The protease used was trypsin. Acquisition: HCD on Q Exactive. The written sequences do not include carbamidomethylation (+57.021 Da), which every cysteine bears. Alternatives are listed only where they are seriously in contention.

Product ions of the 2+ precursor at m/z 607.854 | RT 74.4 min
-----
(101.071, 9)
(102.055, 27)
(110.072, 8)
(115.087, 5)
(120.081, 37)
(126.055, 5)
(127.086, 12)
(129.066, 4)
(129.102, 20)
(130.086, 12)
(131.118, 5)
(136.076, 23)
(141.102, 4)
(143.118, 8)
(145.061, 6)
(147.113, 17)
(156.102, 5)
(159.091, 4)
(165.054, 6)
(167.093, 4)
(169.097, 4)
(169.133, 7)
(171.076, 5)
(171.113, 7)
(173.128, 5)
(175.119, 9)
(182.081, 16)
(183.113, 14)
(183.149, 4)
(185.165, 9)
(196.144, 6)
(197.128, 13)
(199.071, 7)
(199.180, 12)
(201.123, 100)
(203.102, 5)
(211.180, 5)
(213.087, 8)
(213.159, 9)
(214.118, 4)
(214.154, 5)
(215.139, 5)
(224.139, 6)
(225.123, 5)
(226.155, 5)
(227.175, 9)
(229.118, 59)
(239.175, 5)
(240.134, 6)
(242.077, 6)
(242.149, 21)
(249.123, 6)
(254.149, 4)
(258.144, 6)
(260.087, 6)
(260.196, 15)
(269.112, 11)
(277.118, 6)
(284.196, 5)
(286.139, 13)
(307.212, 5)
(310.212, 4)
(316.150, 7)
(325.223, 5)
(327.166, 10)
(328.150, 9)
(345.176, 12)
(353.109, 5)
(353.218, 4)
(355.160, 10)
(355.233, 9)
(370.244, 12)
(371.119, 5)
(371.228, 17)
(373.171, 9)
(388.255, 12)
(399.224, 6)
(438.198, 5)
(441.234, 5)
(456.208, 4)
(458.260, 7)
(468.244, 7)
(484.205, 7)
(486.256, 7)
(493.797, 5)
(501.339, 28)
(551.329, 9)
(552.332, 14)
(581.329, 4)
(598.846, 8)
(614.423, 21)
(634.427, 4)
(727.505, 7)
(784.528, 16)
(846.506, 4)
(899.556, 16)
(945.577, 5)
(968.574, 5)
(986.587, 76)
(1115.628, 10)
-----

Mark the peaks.
147.113 y1 +K | 260.196 y2 +L | 388.255 y3 +Q | 501.339 y4 +L | 614.423 y5 +I | 727.505 y6 +L | 784.528 y7 +G | 899.556 y8 +N(+0.98) | 986.587 y9 +S | 493.797 y9 2+ | 1115.628 y10 +E | 229.118 b2 +VE | 316.150 b3 +S | 129.102 y1-H2O | 130.086 y1-NH3 | 370.244 y3-H2O | 371.228 y3-NH3 | 968.574 y9-H2O | 201.123 a2 | 598.846 p-H2O 2+ | 242.077 int(SN(+0.98)G-H2O) | 260.087 int(SN(+0.98)G) | 284.196 int(GLI) | 286.139 int(N(+0.98)GL) | 355.233 int(ILQ) | 373.171 int(SN(+0.98)GL) | 399.224 int(N(+0.98)GLI) | 101.071 immonium Q | 102.055 immonium E

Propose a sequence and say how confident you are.
VESN(+0.98)GLILQLK (confidence 0.99)

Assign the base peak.
m/z 201.123 is due to a2, that is, the first 2 residues (VE), charge 1+, minus CO.